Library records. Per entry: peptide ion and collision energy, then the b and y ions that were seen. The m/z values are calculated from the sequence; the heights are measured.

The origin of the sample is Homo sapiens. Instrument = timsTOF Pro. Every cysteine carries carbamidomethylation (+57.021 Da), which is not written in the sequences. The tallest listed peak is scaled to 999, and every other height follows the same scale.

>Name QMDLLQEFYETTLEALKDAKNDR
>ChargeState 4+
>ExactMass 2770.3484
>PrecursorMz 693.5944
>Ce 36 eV
266.65,999 (y4(2+))
375.13,679 (b3)
488.22,768 (b4)
515.79,506 (y9(2+))
532.28,532 (y4)
601.30,301 (b5)
636.85,948 (y11(2+))
687.37,423 (y12(2+))
718.35,314 (y6)
737.90,519 (y13(2+))
802.42,352 (y14(2+))
846.44,448 (y7)
858.40,429 (b7)
883.95,608 (y15(2+))
957.48,563 (y16(2+))
959.53,250 (y8)
1022.01,301 (y17(2+))
1030.56,269 (y9)
1159.61,743 (y10)

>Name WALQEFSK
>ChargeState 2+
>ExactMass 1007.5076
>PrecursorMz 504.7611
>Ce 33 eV
371.21,379 (b3)
381.21,547 (y3)
510.26,999 (y4)
638.31,780 (y5)
751.40,350 (y6)
822.44,474 (y7)

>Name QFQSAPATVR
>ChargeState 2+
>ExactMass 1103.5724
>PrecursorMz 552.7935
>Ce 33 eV
446.27,728 (y4)
543.32,822 (y5)
614.36,999 (y6)
701.39,833 (y7)
829.45,833 (y8)

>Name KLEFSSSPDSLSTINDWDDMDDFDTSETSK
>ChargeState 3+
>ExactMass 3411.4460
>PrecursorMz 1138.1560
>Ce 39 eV
464.24,544 (y4)
596.30,999 (b11(2+))
652.31,528 (y6)
767.34,414 (y7)
779.39,430 (b7)
903.84,861 (y15(2+))
954.45,999 (b17(2+))
1029.44,398 (y9)
1111.44,853 (y19(2+))
1191.59,195 (b11)
1278.62,227 (b12)
1505.56,374 (y13)

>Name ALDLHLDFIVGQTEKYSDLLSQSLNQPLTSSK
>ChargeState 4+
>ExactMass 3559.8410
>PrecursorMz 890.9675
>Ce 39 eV
234.14,363 (y2)
300.16,381 (b3)
321.18,358 (y3)
422.22,354 (y4)
535.31,81 (y5)
537.79,403 (y10(2+))
550.30,340 (b5)
569.32,399 (b10(2+))
601.82,237 (y11(2+))
632.36,717 (y6)
645.34,511 (y12(2+))
663.38,152 (b6)
712.38,237 (b13(2+))
760.42,461 (y7)
778.41,175 (b7)
859.45,708 (y16(2+))
874.46,999 (y8)
922.48,49 (b16(2+))
925.48,188 (b8)
987.55,358 (y9)
1023.51,273 (b18(2+))
1038.56,560 (b9)
1074.58,300 (y10)
1080.05,546 (b19(2+))
1136.60,112 (b20(2+))
1137.63,381 (b10)
1202.64,152 (y11)
1244.14,448 (b22(2+))
1289.67,367 (y12)

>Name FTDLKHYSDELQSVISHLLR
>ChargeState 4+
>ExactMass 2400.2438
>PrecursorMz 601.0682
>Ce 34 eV
249.12,666 (b2)
288.20,518 (y2)
364.15,529 (b3)
401.29,256 (y3)
538.35,375 (y4)
605.33,701 (b5)
618.78,785 (b10(2+))
625.38,773 (y5)
738.46,494 (y6)
742.39,274 (b6)
748.91,595 (y13(2+))
782.87,654 (b13(2+))
837.53,440 (y7)
924.56,999 (y8)
1052.62,274 (y9)
1107.51,321 (b9)

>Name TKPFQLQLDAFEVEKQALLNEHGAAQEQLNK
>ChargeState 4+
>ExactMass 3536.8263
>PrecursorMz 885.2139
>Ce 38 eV
602.33,424 (b5)
631.34,999 (y5)
715.41,525 (b6)
759.40,706 (b13(2+))
901.47,434 (y8)
958.50,373 (y9)
1142.62,626 (b10)

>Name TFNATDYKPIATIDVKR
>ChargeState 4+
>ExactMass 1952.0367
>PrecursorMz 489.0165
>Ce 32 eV
366.22,537 (y6(2+))
402.28,403 (y3)
517.31,597 (y4)
570.86,954 (y10(2+))
630.39,447 (y5)
731.44,932 (y6)
802.48,827 (y7)
915.56,999 (y8)
1012.61,507 (y9)
1140.71,403 (y10)

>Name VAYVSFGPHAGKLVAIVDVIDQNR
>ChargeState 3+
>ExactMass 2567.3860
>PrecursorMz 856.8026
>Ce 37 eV
334.18,328 (b3)
417.22,467 (y3)
520.28,569 (b5)
532.25,773 (y4)
645.33,314 (y5)
664.36,707 (b13(2+))
667.34,416 (b6)
713.90,700 (b14(2+))
724.37,416 (b7)
744.40,962 (y6)
749.41,999 (b15(2+))
805.96,620 (b16(2+))
855.49,787 (b17(2+))
859.43,678 (y7)
913.00,853 (b18(2+))
923.02,547 (y17(2+))
958.48,737 (b9)
958.50,759 (y8)
1025.07,467 (y19(2+))
1068.58,350 (y20(2+))
1071.58,467 (y9)
1142.62,510 (y10)
1327.72,314 (b13)
1610.92,496 (y15)

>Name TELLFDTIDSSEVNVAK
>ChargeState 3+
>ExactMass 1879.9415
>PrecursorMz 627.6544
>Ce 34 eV
659.37,752 (y6)
719.36,885 (b6)
833.44,771 (y8)
890.45,999 (y16(2+))
948.46,571 (y9)

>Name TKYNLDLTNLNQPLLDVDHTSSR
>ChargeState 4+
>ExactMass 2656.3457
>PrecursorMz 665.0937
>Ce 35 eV
368.19,962 (b6(2+))
450.23,999 (y4)
532.27,805 (b9(2+))
587.29,721 (y5)
620.32,897 (y11(2+))
620.34,426 (b5)
702.32,740 (y6)
735.37,611 (b6)
801.38,684 (y7)
916.41,574 (y8)
1029.50,102 (y9)
1063.54,749 (b9)
1198.61,509 (b21(2+))
1239.63,398 (y11)

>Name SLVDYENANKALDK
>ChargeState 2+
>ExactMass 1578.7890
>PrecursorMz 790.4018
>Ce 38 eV
262.14,281 (y2)
375.22,699 (y3)
415.22,524 (b4)
446.26,466 (y4)
574.36,999 (y5)
578.28,621 (b5)
688.40,902 (y6)
707.32,475 (b6)
759.44,572 (y7)
821.37,979 (b7)
873.48,553 (y8)
1002.52,611 (y9)
1165.58,320 (y10)
1280.61,873 (y11)
1379.68,194 (y12)
1433.69,446 (b13)

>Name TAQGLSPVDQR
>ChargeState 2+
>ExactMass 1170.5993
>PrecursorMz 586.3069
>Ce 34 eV
303.18,999 (y2)
471.26,503 (b5)
517.27,398 (y4)
614.33,340 (y5)
701.36,588 (y6)
814.44,144 (y7)
871.46,307 (y8)
999.52,313 (y9)
1070.56,568 (y10)